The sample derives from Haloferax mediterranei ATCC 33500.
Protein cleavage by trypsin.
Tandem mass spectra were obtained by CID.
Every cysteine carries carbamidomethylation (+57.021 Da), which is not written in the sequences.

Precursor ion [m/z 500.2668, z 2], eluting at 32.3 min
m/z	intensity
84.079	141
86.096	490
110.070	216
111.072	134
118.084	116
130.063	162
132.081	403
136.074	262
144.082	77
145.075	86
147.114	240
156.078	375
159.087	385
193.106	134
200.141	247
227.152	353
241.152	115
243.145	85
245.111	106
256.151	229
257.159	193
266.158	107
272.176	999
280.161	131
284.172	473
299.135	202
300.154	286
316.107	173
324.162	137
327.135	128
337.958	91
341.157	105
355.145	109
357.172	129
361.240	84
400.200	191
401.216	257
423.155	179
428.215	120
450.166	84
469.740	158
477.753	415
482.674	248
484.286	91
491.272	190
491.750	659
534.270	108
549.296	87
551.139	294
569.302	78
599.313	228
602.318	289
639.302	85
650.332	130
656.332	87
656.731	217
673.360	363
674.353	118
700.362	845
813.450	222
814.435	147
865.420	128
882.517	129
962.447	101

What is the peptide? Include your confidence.
WLTTVDHK [99%]

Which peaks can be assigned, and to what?
86.096 L/I immonium | 110.070 H immonium | 147.114 y1 | 272.176 a2 | 284.172 y2 | 401.216 b3 | 491.750 precursor-NH3^2+ | 599.313 y5 | 700.362 y6 | 813.450 y7

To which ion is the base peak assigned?
What appears at m/z 272.176 is a2, namely the first 2 residues (WL), charge 1+, minus CO.

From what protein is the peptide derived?
Cytochrome c oxidase subunit I (coxA, I3R2Y8), residues 61 to 68; number of other genes with the same peptide: 1.

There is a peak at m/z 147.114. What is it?
The annotation at m/z 147.114 is y1, which stands for the last residue (K), charge 1+.